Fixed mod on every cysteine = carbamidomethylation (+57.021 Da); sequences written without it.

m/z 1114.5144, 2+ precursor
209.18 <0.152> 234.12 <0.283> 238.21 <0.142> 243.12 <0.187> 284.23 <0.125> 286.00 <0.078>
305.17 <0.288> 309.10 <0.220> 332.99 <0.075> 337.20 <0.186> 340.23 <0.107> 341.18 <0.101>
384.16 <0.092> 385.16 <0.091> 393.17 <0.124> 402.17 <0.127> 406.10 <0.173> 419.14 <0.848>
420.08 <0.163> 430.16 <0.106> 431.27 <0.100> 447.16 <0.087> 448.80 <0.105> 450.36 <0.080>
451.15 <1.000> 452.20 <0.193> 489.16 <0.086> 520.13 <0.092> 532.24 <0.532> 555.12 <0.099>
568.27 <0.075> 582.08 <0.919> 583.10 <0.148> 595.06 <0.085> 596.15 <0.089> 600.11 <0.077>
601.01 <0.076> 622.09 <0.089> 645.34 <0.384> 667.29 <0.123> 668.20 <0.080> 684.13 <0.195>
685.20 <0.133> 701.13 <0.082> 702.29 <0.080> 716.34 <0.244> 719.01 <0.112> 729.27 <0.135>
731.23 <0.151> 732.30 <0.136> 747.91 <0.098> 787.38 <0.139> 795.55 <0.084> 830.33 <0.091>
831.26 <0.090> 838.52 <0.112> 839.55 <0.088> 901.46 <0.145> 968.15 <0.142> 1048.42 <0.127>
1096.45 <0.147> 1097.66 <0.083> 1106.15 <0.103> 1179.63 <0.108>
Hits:
- EPGANMFTNSMM[+15.9949]NAALINASK	likely, 80%
- EPGANMFTNSM[+15.9949]MNAALINASK	unlikely, 15%
Too few site-determining ions to place the modification firmly.
Ions assigned under the best match:
- y2, 234.12
- y3, 305.17
- y4-NH3, 402.17
- y4, 419.14
- y4 iso1, 420.08
- b5-H2O, 451.15
- y5, 532.24
- b6-H2O, 582.08
- b6, 600.11
- y6, 645.34
- y7, 716.34
- b7-H2O, 729.27
- y8, 787.38
- b8-H2O, 830.33
- y9, 901.46
- y10, 1048.42
- y11, 1179.63

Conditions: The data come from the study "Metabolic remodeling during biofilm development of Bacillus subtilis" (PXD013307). The sample analysed here came from Bacillus subtilis subsp. subtilis NCIB 3610 = ATCC 6051 = DSM 10. The enzyme used for digestion was trypsin. Method used for fragmentation: HCD. The fragment scans are low resolution (about ±0.5 m/z).